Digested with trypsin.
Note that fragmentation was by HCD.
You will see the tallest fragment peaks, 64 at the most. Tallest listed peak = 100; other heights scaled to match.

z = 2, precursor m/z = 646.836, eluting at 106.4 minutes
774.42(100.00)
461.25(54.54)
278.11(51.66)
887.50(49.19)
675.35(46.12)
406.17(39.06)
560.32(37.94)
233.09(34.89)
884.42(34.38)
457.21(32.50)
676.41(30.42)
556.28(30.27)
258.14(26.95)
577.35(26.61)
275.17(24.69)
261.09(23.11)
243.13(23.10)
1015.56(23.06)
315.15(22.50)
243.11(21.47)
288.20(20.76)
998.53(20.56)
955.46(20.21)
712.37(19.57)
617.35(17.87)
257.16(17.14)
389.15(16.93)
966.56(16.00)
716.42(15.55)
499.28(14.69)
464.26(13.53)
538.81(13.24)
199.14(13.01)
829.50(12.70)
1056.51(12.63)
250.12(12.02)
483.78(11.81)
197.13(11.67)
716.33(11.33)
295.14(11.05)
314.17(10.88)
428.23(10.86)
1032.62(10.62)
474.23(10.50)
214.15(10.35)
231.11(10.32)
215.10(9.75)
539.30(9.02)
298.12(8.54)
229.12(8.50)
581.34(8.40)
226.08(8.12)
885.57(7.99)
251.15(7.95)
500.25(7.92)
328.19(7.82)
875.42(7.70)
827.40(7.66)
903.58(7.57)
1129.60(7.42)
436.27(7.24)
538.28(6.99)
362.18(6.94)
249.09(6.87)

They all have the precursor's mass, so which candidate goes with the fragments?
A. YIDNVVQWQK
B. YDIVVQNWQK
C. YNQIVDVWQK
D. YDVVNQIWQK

Pick C, YNQIVDVWQK.

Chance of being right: 0.99
Marked peaks: 275.17 [y_2+] | 461.25 [y_3+] | 560.32 [y_4+] | 675.35 [y_5+] | 774.42 [y_6+] | 887.50 [y_7+] | 1015.56 [y_8+] | 1129.60 [y_9+] | 278.11 [b_2+] | 406.17 [b_3+] | 257.16 [y_2-H2O+] | 258.14 [y_2-NH3+] | 998.53 [y_8-NH3+] | 499.28 [y_8-H2O++] | 261.09 [b_2-NH3+] | 389.15 [b_3-NH3+] | 716.33 [b_6-NH3+] | 250.12 [a_2+] | 215.10 [internal VD] | 243.11 [internal NQ] | 314.17 [internal VDV] | 315.15 [internal WQ] | 328.19 [internal IVD] | 500.25 [internal VDVW]
Looks chimeric with: VVQHLVKVEEL (2+, m/z 646.88): 199.14 [b_2+] | 464.26 [b_4+] | 577.35 [b_5+] | 617.35 [y_5+] | 676.41 [b_6+] | 716.42 [y_6+] | 829.50 [y_7+] | 903.58 [b_8+] | 966.56 [y_8+] | 1032.62 [b_9+]